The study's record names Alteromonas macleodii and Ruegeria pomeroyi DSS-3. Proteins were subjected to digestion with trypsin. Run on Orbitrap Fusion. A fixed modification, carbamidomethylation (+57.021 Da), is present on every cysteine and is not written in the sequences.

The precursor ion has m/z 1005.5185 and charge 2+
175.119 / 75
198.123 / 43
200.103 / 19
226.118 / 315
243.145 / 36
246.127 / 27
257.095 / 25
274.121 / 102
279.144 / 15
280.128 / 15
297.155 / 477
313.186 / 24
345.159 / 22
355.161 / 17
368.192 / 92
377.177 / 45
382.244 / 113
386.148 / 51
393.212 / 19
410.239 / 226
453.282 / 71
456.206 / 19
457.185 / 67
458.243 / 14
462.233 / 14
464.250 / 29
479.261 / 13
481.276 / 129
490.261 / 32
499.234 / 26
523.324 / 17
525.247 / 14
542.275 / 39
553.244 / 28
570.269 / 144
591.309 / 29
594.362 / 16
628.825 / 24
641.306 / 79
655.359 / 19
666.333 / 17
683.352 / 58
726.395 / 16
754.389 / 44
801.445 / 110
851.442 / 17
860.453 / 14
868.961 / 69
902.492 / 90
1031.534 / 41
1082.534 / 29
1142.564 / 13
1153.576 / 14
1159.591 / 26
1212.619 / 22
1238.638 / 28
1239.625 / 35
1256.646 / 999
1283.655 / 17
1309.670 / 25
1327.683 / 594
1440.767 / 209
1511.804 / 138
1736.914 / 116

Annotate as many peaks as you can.
175.119 y1 +R, 377.177 y3 +SD, 490.261 y4 +L, 591.309 y5 +T, 801.445 y7 +PL, 902.492 y8 +T, 1031.534 y9 +E, 1159.591 y10 +Q, 1256.646 y11 +P, 628.825 y11++, 1327.683 y12 +A, 1440.767 y13 +I, 1511.804 y14 +A, 1736.914 y16 +PQ, 868.961 y16++, 274.121 b2 +LC, 499.234 b4 +PQ, 570.269 b5 +A, 683.352 b6 +I, 754.389 b7 +A, 851.442 b8 +P, 1142.564 y10-NH3, 1238.638 y11-H2O, 1239.625 y11-NH3, 1309.670 y12-H2O, 860.453 y16-NH3++, 553.244 b5-NH3, 666.333 b6-NH3, 246.127 a2, 542.275 a5, 655.359 a6, 726.395 a7, 198.123 int. PQ-CO, 200.103 int. QA, 226.118 int. PQ, 297.155 int. PQA, 313.186 int. QAI, 355.161 int. PQE, 386.148 int. CPQ, 410.239 int. PQAI, 456.206 int. PQET, 457.185 int. CPQA, 481.276 int. PQAIA

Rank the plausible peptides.
LCPQAIAPQETPLTLSDR, near certain, 99%

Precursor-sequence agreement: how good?
m/z calculated: 1005.5199. Resulting error: -1.4 ppm.